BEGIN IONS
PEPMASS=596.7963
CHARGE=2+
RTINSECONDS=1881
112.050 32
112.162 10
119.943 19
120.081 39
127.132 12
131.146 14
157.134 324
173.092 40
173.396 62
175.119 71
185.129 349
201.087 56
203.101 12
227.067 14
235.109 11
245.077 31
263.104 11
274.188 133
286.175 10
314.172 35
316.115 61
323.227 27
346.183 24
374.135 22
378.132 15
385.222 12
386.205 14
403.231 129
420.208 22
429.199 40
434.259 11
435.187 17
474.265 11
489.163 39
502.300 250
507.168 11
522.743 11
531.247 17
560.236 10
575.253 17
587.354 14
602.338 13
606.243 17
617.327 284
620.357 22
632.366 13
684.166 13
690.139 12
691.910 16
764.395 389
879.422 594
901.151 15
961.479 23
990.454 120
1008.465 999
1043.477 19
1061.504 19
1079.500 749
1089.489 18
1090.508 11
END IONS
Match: IAEDFDVEVR [firm, 99%]
Monoisotopic mass: 1191.5772 Da; Intensity explained: 89%; Bond coverage: 9 of 9; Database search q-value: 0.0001; Taxon: Ferrimicrobium acidiphilum; Measured neutral mass: 1191.578 Da
Fragment assignments: y8 (1008.465), y9 (1079.500), y7 (879.422), y6 (764.395), b2 (185.129), a2 (157.134), y5 (617.327), y4 (502.300), y2 (274.188), y3 (403.231), y8-H2O (990.454), y1 (175.119), int. AED (316.115), int. AE (201.087), b4 (429.199), int. AE-CO (173.092), immonium F (120.081), b3 (314.172), int. ED (245.077), y9-H2O++ (531.247), int. DFD (378.132), y3-NH3 (386.205), int. ED-H2O (227.067), y3-H2O (385.222), int. DF (263.104), int. DF-CO (235.109), a3 (286.175)

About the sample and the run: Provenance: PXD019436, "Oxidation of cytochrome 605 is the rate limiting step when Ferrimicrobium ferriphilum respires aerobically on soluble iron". organism=Ferrimicrobium acidiphilum DSM 19497. Experimental condition: run type: fraction series; strain: DSM 19497; material: cells; fraction: basic reverse phase fraction 04. Digestion of the proteins employed trypsin. Instrument: Orbitrap Fusion; fragmentation: HCD.